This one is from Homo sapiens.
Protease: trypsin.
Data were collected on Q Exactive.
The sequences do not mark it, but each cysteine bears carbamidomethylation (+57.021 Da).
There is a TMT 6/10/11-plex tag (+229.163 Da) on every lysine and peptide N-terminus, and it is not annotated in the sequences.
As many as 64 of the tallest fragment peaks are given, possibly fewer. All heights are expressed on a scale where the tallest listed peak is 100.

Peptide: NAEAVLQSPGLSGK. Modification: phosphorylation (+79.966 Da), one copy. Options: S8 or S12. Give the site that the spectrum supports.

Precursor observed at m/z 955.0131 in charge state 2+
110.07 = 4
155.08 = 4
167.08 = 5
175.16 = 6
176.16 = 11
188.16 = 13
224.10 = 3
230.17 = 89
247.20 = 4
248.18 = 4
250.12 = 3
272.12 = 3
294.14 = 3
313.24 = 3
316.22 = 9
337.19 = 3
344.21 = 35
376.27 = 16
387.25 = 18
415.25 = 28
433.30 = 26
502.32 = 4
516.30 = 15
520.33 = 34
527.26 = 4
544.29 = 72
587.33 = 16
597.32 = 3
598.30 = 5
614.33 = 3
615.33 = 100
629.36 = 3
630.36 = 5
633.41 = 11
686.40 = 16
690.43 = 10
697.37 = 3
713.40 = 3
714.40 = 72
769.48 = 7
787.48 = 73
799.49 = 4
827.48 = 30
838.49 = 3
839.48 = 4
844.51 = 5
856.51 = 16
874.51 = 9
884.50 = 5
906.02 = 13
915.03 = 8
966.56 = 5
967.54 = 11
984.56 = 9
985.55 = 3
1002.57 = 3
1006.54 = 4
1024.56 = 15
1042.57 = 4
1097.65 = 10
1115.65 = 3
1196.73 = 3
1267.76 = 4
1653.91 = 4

S8 accounts for y3 at 520.33, y4 at 633.41 and y6 at 787.48, which S12 cannot do. The modification is assigned to S8: NAEAVLQS(ph)PGLSGK.

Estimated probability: 0.99
Peaks accounted for: b4 615.33; intact tag 230.17; y6 787.48; b3 544.29; b5 714.40; b1 344.21; y3 520.33; b6 827.48; b2 415.25; y2 433.30; a2 387.25; a4 587.33; y1 376.27; a5 686.40; y7-98 856.51; b8-98 1024.56; a3 516.30; precursor-98^2 906.02; y4 633.41; y9-98 1097.65; y5 690.43; a1 316.22; y8-98 984.56; y6-18 769.48; b4-17 598.30; b3-17 527.26; y11-98 1267.76; a6 799.49; internal PG 155.08; y3-18 502.32; y10-98 1196.73; internal AEA 272.12; b5-17 697.37; b4-18 597.32